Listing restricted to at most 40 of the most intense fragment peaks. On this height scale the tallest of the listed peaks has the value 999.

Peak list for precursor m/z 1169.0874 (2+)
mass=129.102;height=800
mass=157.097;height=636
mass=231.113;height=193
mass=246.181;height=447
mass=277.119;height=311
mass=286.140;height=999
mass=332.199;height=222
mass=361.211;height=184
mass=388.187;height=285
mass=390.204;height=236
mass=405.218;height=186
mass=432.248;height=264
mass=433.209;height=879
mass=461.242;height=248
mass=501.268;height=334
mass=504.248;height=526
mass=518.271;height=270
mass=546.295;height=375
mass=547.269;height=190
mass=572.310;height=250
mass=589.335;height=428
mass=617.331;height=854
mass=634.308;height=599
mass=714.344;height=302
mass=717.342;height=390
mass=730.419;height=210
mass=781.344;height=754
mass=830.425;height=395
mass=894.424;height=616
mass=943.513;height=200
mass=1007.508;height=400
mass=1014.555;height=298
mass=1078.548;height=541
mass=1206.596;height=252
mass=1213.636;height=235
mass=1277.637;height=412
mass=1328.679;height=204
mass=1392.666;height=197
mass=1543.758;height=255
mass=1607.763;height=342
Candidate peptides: {"GVEFIAINTDAQALLM[+15.9949]SDADVK": "99%"}
PTMs: oxidation on M16 | Formula: C101H165N25O36S | Monoisotopic mass: 2336.1570 Da | Intensity explained: 84% | Protein match: Cell division protein FtsZ (ftsZ, P9WN95) | Protein positions: 34-55 | Protein's organism: Mycobacterium tuberculosis | Order not fixed by the main ion series: G1-V2, N8-T9, V21-K22
Ions assigned: [(129.102, "a2"), (157.097, "b2"), (246.181, "y2"), (277.119, "internal EF"), (286.140, "b3"), (332.199, "internal FIA"), (361.211, "y3"), (390.204, "internal EFI"), (432.248, "y4"), (433.209, "b4"), (461.242, "internal EFIA"), (546.295, "b5"), (547.269, "y5"), (589.335, "a6"), (617.331, "b6"), (634.308, "y6"), (717.342, "y7-CH4SO"), (730.419, "b7"), (781.344, "y7"), (830.425, "y8-CH4SO"), (894.424, "y8"), (943.513, "y9-CH4SO"), (1007.508, "y9"), (1014.555, "y10-CH4SO"), (1078.548, "y10"), (1206.596, "y11"), (1277.637, "y12"), (1328.679, "y13-CH4SO"), (1392.666, "y13"), (1543.758, "y15-CH4SO"), (1607.763, "y15")]

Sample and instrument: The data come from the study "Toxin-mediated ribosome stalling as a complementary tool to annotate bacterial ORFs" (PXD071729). The sample was taken from Mycobacterium tuberculosis H37Rv. The protease used was trypsin. Run on Orbitrap Eclipse.